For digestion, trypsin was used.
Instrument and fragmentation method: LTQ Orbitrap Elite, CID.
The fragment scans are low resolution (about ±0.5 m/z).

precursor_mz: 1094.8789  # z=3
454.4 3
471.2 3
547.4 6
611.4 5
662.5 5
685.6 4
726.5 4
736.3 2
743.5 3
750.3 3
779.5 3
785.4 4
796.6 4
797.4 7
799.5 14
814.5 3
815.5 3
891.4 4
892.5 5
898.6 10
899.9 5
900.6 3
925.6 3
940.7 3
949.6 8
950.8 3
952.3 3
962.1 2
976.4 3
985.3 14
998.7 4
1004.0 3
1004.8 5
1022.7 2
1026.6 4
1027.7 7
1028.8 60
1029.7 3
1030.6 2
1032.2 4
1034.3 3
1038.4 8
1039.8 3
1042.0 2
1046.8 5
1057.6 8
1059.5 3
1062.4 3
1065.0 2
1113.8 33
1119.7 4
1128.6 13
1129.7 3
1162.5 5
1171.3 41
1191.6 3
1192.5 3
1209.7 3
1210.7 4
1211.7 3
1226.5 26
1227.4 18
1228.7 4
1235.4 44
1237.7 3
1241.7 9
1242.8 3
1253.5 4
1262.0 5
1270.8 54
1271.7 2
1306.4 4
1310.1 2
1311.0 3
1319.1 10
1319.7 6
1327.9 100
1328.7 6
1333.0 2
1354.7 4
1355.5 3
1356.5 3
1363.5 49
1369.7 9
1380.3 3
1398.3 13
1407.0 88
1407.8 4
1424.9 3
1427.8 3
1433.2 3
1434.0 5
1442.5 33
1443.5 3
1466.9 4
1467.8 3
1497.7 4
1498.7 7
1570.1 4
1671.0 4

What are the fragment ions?
547.4 [y4+] | 662.5 [y5+] | 799.5 [y6+] | 898.6 [y7+] | 1027.7 [y8+] | 1128.6 [y9+] | 1241.7 [y10+] | 1369.7 [y12+] | 1671.0 [y15+] | 949.6 [y17++] | 985.3 [y18++] | 1028.8 [y19++] | 1113.8 [y21++] | 1171.3 [y22++] | 1235.4 [y23++] | 1270.8 [y24++] | 1327.9 [y25++] | 1363.5 [y26++] | 1407.0 [y27++] | 1442.5 [y28++] | 1038.4 [y30+++] | 743.5 [b8+] | 814.5 [b9+] | 1057.6 [b11+] | 454.4 [b5-NH3+] | 611.4 [b7-H2O+] | 797.4 [b9-NH3+] | 925.6 [b10-NH3+] | 1209.7 [b13-H2O+] | 1210.7 [b13-NH3+] | 1466.9 [b16-H2O+] | 1226.5 [y23-H2O++ or y23-NH3++] | 1319.1 [y25-H2O++ or y25-NH3++] | 1129.7 [y9+ iso1] | 1211.7 [b13-NH3+ iso1]

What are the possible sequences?
GLTQASANAQDGISAVQTAEGALTEVHDMLQR [almost certain, 99%]

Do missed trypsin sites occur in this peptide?
None.

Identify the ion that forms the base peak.
Peak at m/z 1327.9, assigned y25++: the last 25 residues (NAQDGISAVQTAEGALTEVHDMLQR), charge 2+.